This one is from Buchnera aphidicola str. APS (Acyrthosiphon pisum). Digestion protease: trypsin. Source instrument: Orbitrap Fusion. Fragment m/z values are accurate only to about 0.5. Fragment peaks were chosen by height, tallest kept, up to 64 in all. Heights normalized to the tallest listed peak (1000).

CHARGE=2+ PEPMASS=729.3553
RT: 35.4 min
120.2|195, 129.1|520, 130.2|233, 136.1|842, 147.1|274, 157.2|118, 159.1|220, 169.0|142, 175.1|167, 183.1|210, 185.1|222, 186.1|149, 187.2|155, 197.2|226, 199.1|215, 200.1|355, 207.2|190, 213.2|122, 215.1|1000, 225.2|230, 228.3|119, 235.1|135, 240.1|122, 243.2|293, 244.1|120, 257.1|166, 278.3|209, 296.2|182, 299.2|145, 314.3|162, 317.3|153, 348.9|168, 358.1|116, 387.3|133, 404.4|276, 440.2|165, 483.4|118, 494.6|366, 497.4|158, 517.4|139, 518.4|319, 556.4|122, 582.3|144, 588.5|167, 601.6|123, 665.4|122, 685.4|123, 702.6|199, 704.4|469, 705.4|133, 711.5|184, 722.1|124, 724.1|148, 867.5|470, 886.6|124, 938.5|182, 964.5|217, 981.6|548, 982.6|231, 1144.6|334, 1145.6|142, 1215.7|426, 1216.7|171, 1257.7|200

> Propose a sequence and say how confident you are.
EIAYNYWNSGIK 0.99

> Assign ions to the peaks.
129.1 [y1-H2O], 136.1 [Imm-Y], 147.1 [y1], 159.1 [Imm-W], 215.1 [a2], 225.2 [b2-H2O], 243.2 [b2], 296.2 [b3-H2O], 299.2 [y3-H2O], 314.3 [b3], 317.3 [y3], 387.3 [y4-NH3], 404.4 [y4], 518.4 [y5], 704.4 [y6], 705.4 [y6+i], 867.5 [y7], 964.5 [y8-NH3], 981.6 [y8], 982.6 [y8+i], 1144.6 [y9], 1145.6 [y9+i], 1215.7 [y10], 1216.7 [y10+i]

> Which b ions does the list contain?
b2 and b3.

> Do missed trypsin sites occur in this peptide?
Zero missed sites.

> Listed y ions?
y1, y3, y4, y5, y6, y7, y8, y9 and y10.

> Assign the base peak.
Identity of m/z 215.1: a2 - the first 2 residues (EI), charge 1+, minus CO.